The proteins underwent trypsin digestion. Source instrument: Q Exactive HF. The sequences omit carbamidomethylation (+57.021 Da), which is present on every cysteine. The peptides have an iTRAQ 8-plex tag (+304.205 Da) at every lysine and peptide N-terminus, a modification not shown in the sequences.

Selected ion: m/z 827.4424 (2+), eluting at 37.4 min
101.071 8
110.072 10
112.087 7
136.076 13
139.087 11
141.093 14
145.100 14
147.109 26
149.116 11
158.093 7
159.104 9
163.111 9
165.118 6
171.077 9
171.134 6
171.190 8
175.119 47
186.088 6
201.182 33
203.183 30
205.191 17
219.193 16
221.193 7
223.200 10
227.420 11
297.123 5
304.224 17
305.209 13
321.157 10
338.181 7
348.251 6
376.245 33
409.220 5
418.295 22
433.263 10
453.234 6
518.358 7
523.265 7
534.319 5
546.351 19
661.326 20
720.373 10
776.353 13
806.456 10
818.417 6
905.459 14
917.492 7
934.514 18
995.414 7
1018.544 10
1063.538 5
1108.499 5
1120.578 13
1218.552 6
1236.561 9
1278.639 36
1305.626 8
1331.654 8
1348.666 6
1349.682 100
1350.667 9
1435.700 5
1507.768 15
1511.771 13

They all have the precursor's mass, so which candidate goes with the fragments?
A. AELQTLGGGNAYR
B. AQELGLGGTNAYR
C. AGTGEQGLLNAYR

AGTGEQGLLNAYR (C). Ion types: b and y; matched: 6 for A, 6 for B and 15 for C.

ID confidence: confident
Labelled peaks:
175.119	y1
338.181	y2
409.220	y3
523.265	y4
806.456	y7
934.514	y8
1063.538	y9
1120.578	y10
1278.639	y12
376.245	b1
433.263	b2
534.319	b3
720.373	b5
905.459	b7
1018.544	b8
158.093	y1-NH3
321.157	y2-NH3
917.492	y8-NH3
348.251	a1
101.071	immonium Q
112.087	immonium R-NH3
136.076	immonium Y